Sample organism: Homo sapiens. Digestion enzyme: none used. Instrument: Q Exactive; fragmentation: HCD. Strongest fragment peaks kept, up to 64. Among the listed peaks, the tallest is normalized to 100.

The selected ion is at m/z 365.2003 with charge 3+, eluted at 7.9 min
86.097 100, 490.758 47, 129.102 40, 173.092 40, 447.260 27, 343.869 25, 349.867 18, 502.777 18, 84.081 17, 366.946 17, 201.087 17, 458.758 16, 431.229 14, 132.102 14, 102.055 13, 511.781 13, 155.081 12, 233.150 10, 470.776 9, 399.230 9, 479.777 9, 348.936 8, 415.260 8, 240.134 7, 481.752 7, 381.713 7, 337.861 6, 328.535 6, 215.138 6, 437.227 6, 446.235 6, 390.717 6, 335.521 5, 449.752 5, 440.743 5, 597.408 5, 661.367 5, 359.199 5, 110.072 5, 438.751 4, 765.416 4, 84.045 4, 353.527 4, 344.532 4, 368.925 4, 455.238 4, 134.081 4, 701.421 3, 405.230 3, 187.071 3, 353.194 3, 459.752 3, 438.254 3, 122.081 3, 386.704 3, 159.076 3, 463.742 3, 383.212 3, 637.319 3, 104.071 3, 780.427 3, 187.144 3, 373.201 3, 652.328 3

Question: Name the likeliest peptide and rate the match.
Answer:
1. AEKKEM(+15.99)KTI [90%]

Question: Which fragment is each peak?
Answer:
84.045 immonium E-H2O
84.081 immonium K-NH3
86.097 immonium L/I
102.055 immonium E
132.102 y1
173.092 a2
201.087 b2
215.138 y2-H2O
233.150 y2
343.869 parent-CH4SO+++
359.199 parent-H2O+++
383.212 y6++
415.260 y7-CH4SO++
431.229 b7++
438.254 y7-H2O++
438.751 y7-NH3++
447.260 y7++
481.752 b8++
502.777 y8-H2O++
511.781 y8++
637.319 y5
701.421 y6-CH4SO
765.416 y6

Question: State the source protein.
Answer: Actin-related protein 2/3 complex subunit 2 (ARPC2, O15144), residues 284 to 292.

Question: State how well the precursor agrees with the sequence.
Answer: Calc. m/z 365.2022, error -5.3 ppm.

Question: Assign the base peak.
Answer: m/z 86.097 is immonium L/I: the immonium ion of leucine or isoleucine.